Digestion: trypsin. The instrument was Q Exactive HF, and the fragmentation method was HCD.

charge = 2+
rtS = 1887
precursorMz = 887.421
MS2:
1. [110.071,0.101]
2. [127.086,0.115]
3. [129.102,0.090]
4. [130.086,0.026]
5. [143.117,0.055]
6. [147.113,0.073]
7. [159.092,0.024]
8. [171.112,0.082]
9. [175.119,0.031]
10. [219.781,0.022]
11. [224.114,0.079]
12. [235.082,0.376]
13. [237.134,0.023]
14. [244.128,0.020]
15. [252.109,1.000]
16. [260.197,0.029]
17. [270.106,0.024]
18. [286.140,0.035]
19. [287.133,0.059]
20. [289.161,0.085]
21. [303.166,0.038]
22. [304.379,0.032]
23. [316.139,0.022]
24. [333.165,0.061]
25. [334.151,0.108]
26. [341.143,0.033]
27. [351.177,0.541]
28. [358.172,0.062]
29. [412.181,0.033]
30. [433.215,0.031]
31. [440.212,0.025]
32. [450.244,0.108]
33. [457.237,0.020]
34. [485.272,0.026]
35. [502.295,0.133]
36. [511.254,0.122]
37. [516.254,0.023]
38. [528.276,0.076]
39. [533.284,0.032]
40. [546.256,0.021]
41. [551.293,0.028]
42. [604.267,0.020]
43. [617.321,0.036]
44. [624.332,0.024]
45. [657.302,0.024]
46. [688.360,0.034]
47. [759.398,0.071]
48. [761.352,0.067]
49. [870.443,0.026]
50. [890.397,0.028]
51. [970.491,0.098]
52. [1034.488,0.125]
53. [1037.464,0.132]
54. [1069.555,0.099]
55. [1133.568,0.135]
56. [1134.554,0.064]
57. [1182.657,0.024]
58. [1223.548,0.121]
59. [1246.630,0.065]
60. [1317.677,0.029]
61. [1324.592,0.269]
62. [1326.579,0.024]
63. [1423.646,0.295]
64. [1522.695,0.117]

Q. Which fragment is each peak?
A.
  110.071 immonium H
  159.092 immonium W
  175.119 y1
  224.114 a2
  235.082 b2-NH3
  237.134 int(HV)
  252.109 b2
  289.161 y2
  333.165 b3-H2O
  334.151 b3-NH3
  351.177 b3
  433.215 b4-NH3
  450.244 b4
  533.284 b5-H2O
  546.256 y5
  551.293 b5
  761.352 y7
  890.397 y8
  1037.464 y9
  1223.548 y10
  1324.592 y11
  1423.646 y12

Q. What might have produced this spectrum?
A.
  NHVVTWFESQGAENR (prob. 99%)

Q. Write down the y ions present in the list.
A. y1, y2, y5, y7, y8, y9, y10, y11 and y12.

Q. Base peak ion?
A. It is b2 at m/z 252.109: the first 2 residues (NH), charge 1+.